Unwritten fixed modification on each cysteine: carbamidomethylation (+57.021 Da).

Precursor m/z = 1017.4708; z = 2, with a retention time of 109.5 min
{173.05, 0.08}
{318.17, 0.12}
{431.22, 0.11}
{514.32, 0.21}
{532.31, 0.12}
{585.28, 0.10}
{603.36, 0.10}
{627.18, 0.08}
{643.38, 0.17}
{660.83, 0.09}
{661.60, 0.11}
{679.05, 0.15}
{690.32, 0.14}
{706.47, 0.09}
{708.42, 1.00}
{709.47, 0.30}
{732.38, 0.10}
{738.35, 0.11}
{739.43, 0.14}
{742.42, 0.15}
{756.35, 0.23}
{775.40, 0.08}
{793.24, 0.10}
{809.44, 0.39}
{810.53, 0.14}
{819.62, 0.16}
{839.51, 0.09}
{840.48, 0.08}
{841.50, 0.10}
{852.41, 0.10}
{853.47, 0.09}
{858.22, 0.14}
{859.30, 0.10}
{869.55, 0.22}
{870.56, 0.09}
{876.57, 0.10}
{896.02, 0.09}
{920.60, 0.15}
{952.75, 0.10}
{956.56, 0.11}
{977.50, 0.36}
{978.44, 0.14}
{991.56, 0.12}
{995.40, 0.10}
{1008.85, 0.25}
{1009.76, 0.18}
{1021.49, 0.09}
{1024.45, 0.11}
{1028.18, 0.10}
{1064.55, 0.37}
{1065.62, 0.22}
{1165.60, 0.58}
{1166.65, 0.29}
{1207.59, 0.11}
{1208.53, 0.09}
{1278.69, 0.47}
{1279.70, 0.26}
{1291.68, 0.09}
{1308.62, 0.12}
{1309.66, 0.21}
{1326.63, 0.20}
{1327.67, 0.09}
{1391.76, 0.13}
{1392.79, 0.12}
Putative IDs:
1. SNSINSSSVDSFTPGYLTAS	0.90
Modified residues: none
Elemental formula: C86H132N22O35
Monoisotopic mass: 2032.9225 Da
Error: +2.2 ppm
Explained intensity: 30%
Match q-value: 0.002
Taxon: Homo sapiens
Identified fragments: y7 708.42, y8 809.44, y7 isotope 709.47, b13-NH3 1309.66, b13 1326.63, y8 isotope 810.53, b7 690.32, b13-H2O 1308.62, b10 991.56, y9 956.56, b12-H2O 1207.59, b6 603.36, b6-H2O 585.28, b9 876.57, b13 isotope 1327.67

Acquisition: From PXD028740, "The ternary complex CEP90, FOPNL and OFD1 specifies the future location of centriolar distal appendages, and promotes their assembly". The biological source of the sample is Homo sapiens. Recorded for this sample: strain: HEK293 Flp-In T-REx; material: centrosome-nucleus complexes; extract: streptavidin pull-down (BioID). Cleavage enzyme: trypsin. These are CID spectra acquired on Orbitrap Fusion. Fragment m/z values are accurate only to about 0.5.